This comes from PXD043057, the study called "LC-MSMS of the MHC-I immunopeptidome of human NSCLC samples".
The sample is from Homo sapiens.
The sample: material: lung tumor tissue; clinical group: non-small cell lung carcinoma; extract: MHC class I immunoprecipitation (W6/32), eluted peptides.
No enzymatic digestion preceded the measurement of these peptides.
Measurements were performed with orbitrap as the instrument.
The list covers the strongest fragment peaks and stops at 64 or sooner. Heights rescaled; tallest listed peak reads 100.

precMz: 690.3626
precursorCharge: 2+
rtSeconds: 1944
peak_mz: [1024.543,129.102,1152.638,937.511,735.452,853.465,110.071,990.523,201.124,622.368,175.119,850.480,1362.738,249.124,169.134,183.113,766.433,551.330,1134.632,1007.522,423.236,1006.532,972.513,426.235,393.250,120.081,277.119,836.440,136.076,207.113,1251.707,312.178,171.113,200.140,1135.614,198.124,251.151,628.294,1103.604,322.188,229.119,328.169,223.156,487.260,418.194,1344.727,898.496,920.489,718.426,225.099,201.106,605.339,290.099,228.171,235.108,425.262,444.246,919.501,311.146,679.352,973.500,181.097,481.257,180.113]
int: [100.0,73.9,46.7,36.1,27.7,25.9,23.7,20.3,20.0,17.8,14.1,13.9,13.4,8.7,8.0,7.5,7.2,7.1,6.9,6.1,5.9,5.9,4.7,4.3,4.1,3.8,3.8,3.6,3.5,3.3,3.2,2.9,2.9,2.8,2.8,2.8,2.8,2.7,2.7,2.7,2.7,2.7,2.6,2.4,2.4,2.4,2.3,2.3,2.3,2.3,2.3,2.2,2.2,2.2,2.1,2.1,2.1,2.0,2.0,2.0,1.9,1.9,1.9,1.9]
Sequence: EFLHSNQVIHR
Probability: 99%
Theoretical neutral mass: 1378.7106 Da
Precursor error: +0.0 ppm
Share of listed intensity explained: 21%
Cleavages seen: 7 of 10
Neutral mass: 1378.711 Da
Fragment annotation: 110.071 -> immonium H | 120.081 -> immonium F | 175.119 -> y1 | 249.124 -> a2 | 277.119 -> b2 | 312.178 -> y2 | 425.262 -> y3 | 766.433 -> y6 | 836.440 -> y7-NH3 | 853.465 -> y7 | 972.513 -> y8-H2O | 973.500 -> y8-NH3 | 990.523 -> y8 | 1103.604 -> y9
Probable second peptide in the scan: EVKSSDIAKTFR [z=2] - 229.119 -> b2 | 322.188 -> y2 | 423.236 -> y3 | 444.246 -> b4 | 551.330 -> y4 | 622.368 -> y5 | 735.452 -> y6 | 850.480 -> y7 | 937.511 -> y8 | 1024.543 -> y9 | 1152.638 -> y10 | 1251.707 -> y11